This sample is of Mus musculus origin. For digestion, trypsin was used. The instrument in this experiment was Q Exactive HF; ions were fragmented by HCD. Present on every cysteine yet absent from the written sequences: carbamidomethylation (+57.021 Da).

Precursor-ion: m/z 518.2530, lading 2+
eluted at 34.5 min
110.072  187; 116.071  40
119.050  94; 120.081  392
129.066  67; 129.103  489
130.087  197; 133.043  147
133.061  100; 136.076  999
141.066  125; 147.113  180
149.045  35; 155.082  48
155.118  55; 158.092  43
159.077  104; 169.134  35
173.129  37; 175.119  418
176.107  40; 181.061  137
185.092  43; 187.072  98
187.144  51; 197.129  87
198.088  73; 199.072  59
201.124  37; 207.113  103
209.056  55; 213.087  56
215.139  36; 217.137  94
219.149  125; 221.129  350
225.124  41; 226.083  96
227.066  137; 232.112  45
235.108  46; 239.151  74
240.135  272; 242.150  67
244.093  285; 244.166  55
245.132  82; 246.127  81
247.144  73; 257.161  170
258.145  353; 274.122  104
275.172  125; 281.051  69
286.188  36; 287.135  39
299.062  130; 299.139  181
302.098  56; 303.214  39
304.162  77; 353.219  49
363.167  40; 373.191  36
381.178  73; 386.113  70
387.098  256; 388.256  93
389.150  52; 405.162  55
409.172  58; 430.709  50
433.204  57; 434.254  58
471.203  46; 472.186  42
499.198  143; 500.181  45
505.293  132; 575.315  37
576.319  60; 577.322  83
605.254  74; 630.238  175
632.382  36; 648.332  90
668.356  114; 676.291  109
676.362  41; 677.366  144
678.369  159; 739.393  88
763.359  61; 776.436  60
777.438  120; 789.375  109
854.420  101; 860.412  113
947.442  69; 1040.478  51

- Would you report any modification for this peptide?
  No, there is none to report.

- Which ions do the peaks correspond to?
  129.10 y1-H2O; 130.09 y1-NH3; 133.04 Imm-C(cam); 147.11 y1; 226.08 b2-H2O; 227.07 b2-NH3; 244.09 b2; 257.16 y2-H2O; 258.15 y2-NH3; 275.17 y2; 386.11 b3-H2O; 387.10 b3-NH3; 388.26 y3; 499.20 b4-H2O; 500.18 b4-NH3; 630.24 b5-H2O; 632.38 y5

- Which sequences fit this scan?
  QDCIMIQK
Confidence in the match: confident
Alternatives: none
Probable co-eluting peptide: TFDQLSPDESKER (3+, m/z 517.92): 175.12 y1; 304.16 y2; 648.33 y5; 763.36 y6; 789.38 b7; 860.41 y7; 947.44 y8